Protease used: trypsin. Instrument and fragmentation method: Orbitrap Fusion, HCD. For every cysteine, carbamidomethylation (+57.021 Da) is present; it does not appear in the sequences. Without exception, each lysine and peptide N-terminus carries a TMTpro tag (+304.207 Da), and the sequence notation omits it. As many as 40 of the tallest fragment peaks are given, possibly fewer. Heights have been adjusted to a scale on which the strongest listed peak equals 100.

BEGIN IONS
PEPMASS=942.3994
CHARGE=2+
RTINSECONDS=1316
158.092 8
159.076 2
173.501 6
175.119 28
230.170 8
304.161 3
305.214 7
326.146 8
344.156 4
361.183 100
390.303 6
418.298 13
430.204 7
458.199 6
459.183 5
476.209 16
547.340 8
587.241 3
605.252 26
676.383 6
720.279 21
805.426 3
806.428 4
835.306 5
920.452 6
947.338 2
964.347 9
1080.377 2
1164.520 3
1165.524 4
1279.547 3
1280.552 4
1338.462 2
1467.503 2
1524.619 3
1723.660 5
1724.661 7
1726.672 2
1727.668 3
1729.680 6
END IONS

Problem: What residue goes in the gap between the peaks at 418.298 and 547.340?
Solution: With a residue mass of 129.043, glutamate (E) matches the gap of 129.042.

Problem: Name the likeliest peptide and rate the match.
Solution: LEEEDEDDEDGER
Conf.: very high

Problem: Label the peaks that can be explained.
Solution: {"158.092": "y1-NH3", "175.119": "y1", "304.161": "y2", "305.214": "intact tag", "344.156": "y3-NH3", "361.183": "y3", "390.303": "a1", "418.298": "b1", "458.199": "y4-H2O", "459.183": "y4-NH3", "476.209": "y4", "547.340": "b2", "587.241": "y5-H2O", "605.252": "y5", "676.383": "b3", "720.279": "y6", "805.426": "b4", "835.306": "y7", "920.452": "b5", "964.347": "y8", "1164.520": "b7", "1165.524": "b7 iso1", "1279.547": "b8", "1280.552": "b8 iso1"}